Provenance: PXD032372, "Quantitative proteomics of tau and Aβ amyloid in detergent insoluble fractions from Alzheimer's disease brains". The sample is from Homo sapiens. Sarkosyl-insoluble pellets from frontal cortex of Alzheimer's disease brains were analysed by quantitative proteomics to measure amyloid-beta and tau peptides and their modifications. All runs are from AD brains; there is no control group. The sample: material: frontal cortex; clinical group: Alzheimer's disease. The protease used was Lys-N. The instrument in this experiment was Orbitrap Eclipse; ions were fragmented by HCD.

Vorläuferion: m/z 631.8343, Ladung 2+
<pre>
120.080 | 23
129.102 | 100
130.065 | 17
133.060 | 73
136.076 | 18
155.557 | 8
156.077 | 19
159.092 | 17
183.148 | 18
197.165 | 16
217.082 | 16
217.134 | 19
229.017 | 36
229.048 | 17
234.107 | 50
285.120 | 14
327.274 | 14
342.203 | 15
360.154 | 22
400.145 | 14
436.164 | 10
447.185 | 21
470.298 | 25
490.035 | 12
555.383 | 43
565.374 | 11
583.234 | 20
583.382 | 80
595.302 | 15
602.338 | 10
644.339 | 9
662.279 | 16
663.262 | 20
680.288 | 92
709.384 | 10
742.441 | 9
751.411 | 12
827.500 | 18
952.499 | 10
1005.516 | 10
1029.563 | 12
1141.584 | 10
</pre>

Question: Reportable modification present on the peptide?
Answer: Yes. To report: deamidation on N8.

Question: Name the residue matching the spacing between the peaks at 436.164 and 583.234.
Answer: gap=147.070; residue=phenylalanine (F); residue mass=147.068

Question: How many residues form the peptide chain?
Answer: 11 residues in total.

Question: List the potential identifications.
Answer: KIVEIPFN(+0.98)STN (prob. 95%)

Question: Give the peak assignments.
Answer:
120.080 imm F
133.060 y1
217.082 y2-NH3
234.107 y2
342.203 internal IVE
360.154 internal PFN(+0.98)
436.164 y4
447.185 internal PFN(+0.98)S
470.298 b4
555.383 a5
565.374 b5-H2O
583.234 y5
583.382 b5
662.279 y6-H2O
663.262 y6-NH3
680.288 y6
827.500 b7
1029.563 b9

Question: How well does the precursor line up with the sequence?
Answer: Error -1.1 ppm vs. calculated m/z 631.8350.

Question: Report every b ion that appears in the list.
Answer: b4, b5, b7 and b9.

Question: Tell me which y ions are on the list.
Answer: y1, y2, y4, y5 and y6.

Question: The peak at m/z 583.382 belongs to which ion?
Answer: Assignment for m/z 583.382: b5, i.e. the first 5 residues (KIVEI), charge 1+.